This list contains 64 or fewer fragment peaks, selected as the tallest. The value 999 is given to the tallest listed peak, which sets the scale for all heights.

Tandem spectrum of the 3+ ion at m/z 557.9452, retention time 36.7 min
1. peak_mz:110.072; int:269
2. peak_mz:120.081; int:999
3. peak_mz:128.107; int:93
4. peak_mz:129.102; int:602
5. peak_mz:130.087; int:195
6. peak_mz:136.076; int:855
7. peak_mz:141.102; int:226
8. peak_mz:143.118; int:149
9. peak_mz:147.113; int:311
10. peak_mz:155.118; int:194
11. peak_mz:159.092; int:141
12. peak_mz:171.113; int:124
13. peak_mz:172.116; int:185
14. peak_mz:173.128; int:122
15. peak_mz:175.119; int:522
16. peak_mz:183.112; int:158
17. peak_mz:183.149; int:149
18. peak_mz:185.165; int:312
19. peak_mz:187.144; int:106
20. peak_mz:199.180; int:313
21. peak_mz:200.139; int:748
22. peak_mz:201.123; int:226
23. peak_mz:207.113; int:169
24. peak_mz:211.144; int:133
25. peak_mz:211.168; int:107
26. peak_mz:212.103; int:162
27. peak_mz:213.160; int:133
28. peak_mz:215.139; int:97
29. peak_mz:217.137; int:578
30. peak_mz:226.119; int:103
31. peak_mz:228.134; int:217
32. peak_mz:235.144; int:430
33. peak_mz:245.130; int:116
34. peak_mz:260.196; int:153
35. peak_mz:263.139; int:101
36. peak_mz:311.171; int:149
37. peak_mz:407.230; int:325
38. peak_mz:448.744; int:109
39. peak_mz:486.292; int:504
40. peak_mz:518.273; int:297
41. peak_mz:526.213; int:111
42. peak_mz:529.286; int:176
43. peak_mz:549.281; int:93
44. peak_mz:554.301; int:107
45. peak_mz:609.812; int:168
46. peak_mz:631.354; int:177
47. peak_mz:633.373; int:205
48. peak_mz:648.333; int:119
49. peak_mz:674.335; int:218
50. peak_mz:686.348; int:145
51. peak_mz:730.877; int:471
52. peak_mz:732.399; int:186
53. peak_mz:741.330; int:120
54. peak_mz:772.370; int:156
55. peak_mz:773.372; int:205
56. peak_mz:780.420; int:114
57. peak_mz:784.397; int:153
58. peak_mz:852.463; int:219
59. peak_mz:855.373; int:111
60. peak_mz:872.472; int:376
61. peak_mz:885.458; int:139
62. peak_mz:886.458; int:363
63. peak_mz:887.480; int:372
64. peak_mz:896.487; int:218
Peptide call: not identified
Neutral mass: 1670.814 Da

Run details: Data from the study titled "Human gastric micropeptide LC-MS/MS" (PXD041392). The sample originates from Homo sapiens. Experimental condition: extract: 3-10 kDa ultrafiltration fraction. The protease here was trypsin. Instrument used: Orbitrap Fusion Lumos. Fragmentation used: HCD.